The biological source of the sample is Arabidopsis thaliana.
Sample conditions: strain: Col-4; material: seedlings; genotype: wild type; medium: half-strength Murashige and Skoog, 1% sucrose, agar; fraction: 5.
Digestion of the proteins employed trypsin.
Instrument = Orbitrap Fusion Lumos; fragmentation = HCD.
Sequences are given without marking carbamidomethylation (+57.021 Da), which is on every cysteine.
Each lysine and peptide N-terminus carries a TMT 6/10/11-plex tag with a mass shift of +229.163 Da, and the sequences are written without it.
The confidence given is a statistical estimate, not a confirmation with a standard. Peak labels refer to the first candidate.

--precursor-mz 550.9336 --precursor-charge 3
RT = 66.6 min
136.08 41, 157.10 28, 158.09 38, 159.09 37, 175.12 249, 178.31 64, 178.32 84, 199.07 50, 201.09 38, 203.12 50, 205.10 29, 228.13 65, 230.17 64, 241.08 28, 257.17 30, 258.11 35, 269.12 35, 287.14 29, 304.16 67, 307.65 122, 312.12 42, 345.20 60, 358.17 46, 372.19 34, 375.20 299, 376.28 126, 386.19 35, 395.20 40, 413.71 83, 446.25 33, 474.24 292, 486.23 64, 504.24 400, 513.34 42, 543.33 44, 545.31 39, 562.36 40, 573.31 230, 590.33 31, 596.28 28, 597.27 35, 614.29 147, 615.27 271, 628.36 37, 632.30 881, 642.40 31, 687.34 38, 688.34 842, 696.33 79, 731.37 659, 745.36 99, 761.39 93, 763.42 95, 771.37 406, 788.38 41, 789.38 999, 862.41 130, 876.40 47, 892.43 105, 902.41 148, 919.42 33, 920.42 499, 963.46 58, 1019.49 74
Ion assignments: 789.38 -> b5; 632.30 -> y5; 688.34 -> b4; 731.37 -> y6; 920.42 -> b6; 771.37 -> b5-H2O; 504.24 -> y4; 375.20 -> y3; 474.24 -> b2; 615.27 -> y5-NH3; 175.12 -> y1; 573.31 -> b3; 902.41 -> b6-H2O; 614.29 -> y5-H2O; 862.41 -> y7; 307.65 -> y5-H2O²⁺; 892.43 -> a6; 761.39 -> a5; 1019.49 -> b7; 304.16 -> y2; 228.13 -> internal-VQ; 486.23 -> y4-H2O; 230.17 -> tag ion; 345.20 -> b1; 963.46 -> y8; 358.17 -> y3-NH3; 545.31 -> a3; 201.09 -> internal-EA; 158.09 -> y1-NH3; 258.11 -> internal-QE; 446.25 -> a2; 287.14 -> y2-NH3
Match: DEVDTMVQEAER
How sure: 99%
Competing matches: none found
Modified residues: only the fixed ones
Elemental formula: C64[13C]4H112N17[15N]O27S
Mass error: +1.2 ppm
Share of listed intensity explained: 83%
Cleavages seen: 11 of 11
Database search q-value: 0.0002
Precursor neutral mass: 1649.779 Da